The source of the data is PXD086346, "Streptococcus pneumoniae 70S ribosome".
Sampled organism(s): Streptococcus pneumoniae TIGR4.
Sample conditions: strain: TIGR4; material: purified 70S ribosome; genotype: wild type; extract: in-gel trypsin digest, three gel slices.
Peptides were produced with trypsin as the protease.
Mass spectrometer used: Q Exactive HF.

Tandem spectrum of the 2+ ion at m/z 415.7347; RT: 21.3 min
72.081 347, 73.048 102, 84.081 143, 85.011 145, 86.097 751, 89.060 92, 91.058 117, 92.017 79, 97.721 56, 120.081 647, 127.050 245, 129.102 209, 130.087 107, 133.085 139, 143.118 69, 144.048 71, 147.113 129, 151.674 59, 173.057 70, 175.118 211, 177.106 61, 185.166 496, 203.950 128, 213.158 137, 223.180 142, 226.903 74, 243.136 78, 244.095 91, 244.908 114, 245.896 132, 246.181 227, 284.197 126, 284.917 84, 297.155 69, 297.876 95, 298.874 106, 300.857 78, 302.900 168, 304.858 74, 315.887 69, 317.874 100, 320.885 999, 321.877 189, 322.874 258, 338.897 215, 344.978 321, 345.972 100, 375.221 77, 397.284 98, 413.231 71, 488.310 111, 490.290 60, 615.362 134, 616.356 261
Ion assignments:
mz,ion
147.11,y1 +K
246.18,y2 +V
375.22,y3 +E
488.31,y4 +I
173.06,b2 +GD
244.10,b3 +A
129.10,y1-H2O
130.09,y1-NH3
284.20,int. AVI
72.08,Imm-V
84.08,Imm-K-NH3
86.10,Imm-L/I
Top hit: GDAVIEVK
ID confidence: 99%
Mods: none
Theoretical neutral mass: 829.4545 Da
Matched intensity: 26%
Backbone bonds with an ion: 6 of 7
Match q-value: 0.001